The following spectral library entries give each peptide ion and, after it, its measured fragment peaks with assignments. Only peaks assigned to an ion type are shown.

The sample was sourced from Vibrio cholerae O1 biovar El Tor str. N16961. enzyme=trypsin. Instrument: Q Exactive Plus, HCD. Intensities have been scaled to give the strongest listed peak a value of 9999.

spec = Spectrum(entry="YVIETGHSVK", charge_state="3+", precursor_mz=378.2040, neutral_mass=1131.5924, msms=[(102.055, 475, "imm(E)"), (110.071, 1291, "imm(H)"), (129.102, 6454, "y1-H2O"), (130.086, 1131, "y1-NH3"), (136.075, 9999, "imm(Y)"), (147.112, 1476, "y1"), (215.138, 1827, "internal IE-CO"), (235.143, 4426, "a2"), (243.132, 980, "internal IE"), (263.137, 608, "b2"), (296.133, 353, "internal TGH"), (333.215, 545, "y3"), (370.187, 647, "y7-H2O++"), (383.166, 393, "internal TGHS"), (470.271, 350, "y4"), (527.292, 770, "y5"), (610.327, 536, "y6-H2O"), (628.338, 2849, "y6"), (739.368, 1085, "y7-H2O"), (757.380, 2966, "y7")])
Reliability: high, 99%

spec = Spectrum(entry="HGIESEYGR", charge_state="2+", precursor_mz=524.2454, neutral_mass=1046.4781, msms=[(102.055, 287, "imm(E)"), (110.071, 9999, "imm(H)"), (112.087, 211, "imm(R-NH3)"), (136.075, 873, "imm(Y)"), (158.091, 299, "y1-NH3"), (167.092, 618, "a2"), (175.118, 698, "y1"), (195.087, 3444, "b2"), (232.139, 192, "y2"), (290.160, 992, "b3-H2O"), (308.170, 778, "b3"), (378.175, 238, "y3-NH3"), (395.202, 925, "y3"), (437.213, 397, "b4"), (515.239, 649, "p-H2O++"), (611.275, 1520, "y5"), (653.283, 355, "b6"), (722.305, 318, "y6-H2O"), (740.317, 2264, "y6"), (853.401, 2612, "y7"), (893.404, 236, "y8-NH3"), (910.422, 8202, "y8")])
Reliability: high, 99%

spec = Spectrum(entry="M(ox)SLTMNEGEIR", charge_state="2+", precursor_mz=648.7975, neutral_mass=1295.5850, msms=[(102.055, 997, "imm(E)"), (104.053, 1074, "imm(M)"), (175.118, 2859, "y1"), (207.078, 2009, "a2"), (235.074, 3537, "b2"), (284.159, 1432, "b3-CH4SO"), (288.201, 2915, "y2"), (348.157, 2658, "b3"), (474.265, 3032, "y4"), (603.308, 1875, "y5"), (717.350, 6533, "y6"), (848.388, 5205, "y7"), (949.437, 9999, "y8"), (1062.519, 3230, "y9"), (1149.556, 1421, "y10")])
Reliability: high, 99%